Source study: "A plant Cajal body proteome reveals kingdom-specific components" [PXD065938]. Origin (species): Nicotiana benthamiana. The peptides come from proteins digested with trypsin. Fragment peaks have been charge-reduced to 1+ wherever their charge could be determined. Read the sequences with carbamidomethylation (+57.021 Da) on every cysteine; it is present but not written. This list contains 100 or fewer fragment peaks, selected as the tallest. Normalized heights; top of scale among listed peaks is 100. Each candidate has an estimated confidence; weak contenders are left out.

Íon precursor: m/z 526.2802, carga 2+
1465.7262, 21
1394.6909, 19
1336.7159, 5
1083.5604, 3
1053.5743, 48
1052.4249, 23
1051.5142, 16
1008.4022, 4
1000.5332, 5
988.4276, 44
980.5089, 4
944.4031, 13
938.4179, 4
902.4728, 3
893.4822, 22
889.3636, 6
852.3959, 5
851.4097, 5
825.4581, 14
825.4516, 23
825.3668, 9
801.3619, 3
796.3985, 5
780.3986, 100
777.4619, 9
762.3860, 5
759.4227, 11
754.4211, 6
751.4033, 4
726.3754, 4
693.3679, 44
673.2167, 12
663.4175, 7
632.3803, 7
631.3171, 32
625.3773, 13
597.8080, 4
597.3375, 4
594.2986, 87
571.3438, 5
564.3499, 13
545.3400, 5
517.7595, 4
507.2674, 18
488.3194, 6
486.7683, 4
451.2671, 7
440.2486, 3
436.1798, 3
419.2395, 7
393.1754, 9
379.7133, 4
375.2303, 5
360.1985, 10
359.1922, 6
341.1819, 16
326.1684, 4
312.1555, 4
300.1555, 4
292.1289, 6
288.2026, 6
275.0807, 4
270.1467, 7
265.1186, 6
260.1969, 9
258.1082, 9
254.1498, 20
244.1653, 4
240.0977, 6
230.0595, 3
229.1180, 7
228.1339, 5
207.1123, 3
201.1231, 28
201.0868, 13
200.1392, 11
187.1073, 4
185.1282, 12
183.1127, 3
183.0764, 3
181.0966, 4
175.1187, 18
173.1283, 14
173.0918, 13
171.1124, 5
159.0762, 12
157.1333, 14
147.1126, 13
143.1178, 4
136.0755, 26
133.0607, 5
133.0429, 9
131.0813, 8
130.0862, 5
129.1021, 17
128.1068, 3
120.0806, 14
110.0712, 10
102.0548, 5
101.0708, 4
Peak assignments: y(1)+ = 175.12 | y(3)+ = 360.20 | y(4)+ = 507.27 | y(5)+ = 594.30 | y(6)+ = 693.37 | y(7)+ = 780.40 | y(8)+ = 893.48 | y(9)+ = 980.51 | b(2)+ = 159.08 | b(4)+ = 359.19 | y(7)-H2O+ = 762.39 | b(3)-H2O+ = 254.15 | b(4)-H2O+ = 341.18 | b(5)-H2O+ = 440.25 | a(2)+ = 131.08 | a(3)+ = 244.17 | int. SFG = 292.13 | immonium Q = 101.07 | immonium F = 120.08
ID: ASLSVSFGQR
Est. probability: 99%
Theoretical neutral mass: 1050.5458 Da | Explained intensity: 35% | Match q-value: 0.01